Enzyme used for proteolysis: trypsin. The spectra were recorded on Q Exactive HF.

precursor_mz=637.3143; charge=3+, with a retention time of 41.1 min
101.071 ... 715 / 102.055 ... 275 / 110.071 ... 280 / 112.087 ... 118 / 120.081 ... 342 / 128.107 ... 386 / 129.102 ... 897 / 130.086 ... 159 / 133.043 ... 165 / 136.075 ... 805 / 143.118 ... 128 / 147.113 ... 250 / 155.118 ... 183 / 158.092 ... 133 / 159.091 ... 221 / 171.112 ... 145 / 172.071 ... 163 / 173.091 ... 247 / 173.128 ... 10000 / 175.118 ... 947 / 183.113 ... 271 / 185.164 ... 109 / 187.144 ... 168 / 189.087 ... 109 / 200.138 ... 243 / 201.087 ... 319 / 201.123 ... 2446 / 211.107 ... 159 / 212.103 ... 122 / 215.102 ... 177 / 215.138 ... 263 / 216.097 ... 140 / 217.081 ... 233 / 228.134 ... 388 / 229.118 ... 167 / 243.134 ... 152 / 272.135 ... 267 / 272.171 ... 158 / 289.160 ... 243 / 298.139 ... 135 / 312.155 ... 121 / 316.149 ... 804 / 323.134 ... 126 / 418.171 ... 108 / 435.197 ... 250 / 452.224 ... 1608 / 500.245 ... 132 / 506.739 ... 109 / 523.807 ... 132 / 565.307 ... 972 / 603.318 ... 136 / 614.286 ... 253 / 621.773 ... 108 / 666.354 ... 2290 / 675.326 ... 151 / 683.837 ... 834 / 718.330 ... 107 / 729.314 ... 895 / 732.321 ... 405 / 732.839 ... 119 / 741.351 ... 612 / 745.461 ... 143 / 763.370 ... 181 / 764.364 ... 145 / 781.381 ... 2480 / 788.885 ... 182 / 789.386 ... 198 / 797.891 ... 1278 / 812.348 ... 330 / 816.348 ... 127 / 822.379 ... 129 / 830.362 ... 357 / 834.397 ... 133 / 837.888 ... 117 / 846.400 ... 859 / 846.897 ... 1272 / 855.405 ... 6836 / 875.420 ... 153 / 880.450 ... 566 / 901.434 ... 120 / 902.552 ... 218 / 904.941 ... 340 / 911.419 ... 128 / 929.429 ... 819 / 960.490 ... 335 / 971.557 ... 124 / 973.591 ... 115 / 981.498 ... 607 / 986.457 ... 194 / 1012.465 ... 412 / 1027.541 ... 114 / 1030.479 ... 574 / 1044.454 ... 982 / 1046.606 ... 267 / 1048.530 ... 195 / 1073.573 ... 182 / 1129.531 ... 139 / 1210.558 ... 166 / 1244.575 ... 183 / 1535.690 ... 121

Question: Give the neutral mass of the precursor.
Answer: It is 1908.921 Da, since (m/z − 1.00728) × 3 gives that value.

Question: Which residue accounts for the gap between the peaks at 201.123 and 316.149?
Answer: With a residue mass of 115.027, aspartate (D) matches the gap of 115.026.

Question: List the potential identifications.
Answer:
- TVDIDRNDTVDTLYNR [0.99]

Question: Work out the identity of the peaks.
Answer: a2 = 173.128, y14++ = 855.405, y6 = 781.381, b2 = 201.123, y5 = 666.354, y3 = 452.224, y13++ = 797.891, y14-NH3++ = 846.897, y4 = 565.307, y1 = 175.118, y14-H2O++ = 846.400, y11++ = 683.837, b8 = 929.429, imm Y = 136.075, b3 = 316.149, y12++ = 741.351, y8 = 981.498, b9 = 1030.479, y7 = 880.450, b9-H2O = 1012.465, y15++ = 904.941, b2-H2O = 183.113, y2-NH3 = 272.135, int TL = 215.138, y3-NH3 = 435.197, y2 = 289.160, int DT = 217.081, y13-NH3++ = 789.386, b11 = 1244.575, y13-H2O++ = 788.885, y6-H2O = 763.370, int VD = 215.102, int TL-CO = 187.144, int DI = 229.118, y10 = 1210.558, y11-NH3++ = 675.326, b3-H2O = 298.139, y1-NH3 = 158.092, int DIDR = 500.245, b8-H2O = 911.419, a8 = 901.434, y12-NH3++ = 732.839, imm R-NH3 = 112.087, int DT-CO = 189.087, b9-H2O++ = 506.739

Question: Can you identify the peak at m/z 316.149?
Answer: The peak at m/z 316.149 is assigned to b3, which represents the first 3 residues (TVD), charge 1+.